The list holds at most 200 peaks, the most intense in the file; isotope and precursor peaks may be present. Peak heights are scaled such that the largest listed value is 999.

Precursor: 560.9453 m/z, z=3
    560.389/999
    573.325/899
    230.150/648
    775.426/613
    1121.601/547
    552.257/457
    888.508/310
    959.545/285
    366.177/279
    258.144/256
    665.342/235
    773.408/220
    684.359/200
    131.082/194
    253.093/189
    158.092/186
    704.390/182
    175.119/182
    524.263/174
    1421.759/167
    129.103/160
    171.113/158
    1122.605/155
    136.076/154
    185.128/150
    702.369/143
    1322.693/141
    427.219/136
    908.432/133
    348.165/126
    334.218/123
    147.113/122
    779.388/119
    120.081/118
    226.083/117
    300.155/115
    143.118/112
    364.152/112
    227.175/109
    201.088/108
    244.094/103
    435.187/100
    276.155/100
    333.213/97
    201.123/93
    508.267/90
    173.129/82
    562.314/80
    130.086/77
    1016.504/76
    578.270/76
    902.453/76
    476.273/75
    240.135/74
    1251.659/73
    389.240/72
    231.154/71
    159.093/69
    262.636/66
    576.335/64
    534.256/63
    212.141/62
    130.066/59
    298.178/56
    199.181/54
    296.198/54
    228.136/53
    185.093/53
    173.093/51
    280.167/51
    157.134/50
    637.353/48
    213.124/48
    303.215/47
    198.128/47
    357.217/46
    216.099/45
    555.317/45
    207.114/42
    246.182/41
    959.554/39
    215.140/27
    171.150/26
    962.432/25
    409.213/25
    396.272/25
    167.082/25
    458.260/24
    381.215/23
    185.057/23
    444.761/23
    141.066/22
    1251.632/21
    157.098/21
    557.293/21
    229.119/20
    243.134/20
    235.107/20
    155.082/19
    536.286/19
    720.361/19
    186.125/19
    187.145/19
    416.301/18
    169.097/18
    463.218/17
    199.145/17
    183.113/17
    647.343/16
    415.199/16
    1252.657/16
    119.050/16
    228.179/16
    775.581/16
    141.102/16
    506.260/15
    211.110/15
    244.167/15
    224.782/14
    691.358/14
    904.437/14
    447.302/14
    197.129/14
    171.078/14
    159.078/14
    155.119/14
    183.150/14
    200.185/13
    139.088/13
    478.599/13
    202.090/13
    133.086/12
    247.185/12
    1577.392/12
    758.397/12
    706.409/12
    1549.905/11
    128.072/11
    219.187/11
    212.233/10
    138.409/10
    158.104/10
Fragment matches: 129.103 is y(1)-H2O; 130.066 is y(2)-NH3 2+; 130.086 is y(1)-NH3; 147.113 is y(1); 159.093 is imm(W); 253.093 is b(2); 258.144 is y(2)-H2O; 276.155 is y(2); 280.167 is int PSL-H2O; 298.178 is int PSL; 348.165 is b(3)-H2O; 366.177 is b(3); 389.240 is y(3); 415.199 is int DLW; 427.219 is int EPSL; 458.260 is y(4)-H2O; 476.273 is y(4); 524.263 is a(4); 552.257 is b(4); 555.317 is y(5)-H2O; 573.325 is y(5); 665.342 is b(5); 684.359 is y(6)-H2O; 702.369 is y(6); 773.408 is y(7); 779.388 is b(6); 902.453 is y(8); 908.432 is b(7); 962.432 is b(8)-NH3; 1016.504 is y(9)
ID: HDLWINEAEPSLEK (firm)
Modifications: none
Chemical formula: C75H113N19O25
Precursor error: -0.8 ppm
Matched intensity: 34%
Protein match: L-arabinitol 4-dehydrogenase (BJF96_g678, A0A2J8CNI0)
Neutral mass: 1679.814 Da

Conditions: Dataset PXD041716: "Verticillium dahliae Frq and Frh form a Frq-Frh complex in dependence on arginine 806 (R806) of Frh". The material is from Verticillium dahliae JR2. Experimental condition: strain: JR2; material: mycelium; medium: simulated xylem medium; time: 2 days; extract: GFP pull-down eluate. The sample was digested using trypsin. The mass spectrometer was Q Exactive HF. These are deconvoluted peaks, so an ion of higher charge, the precursor included, can appear at its 1+ m/z.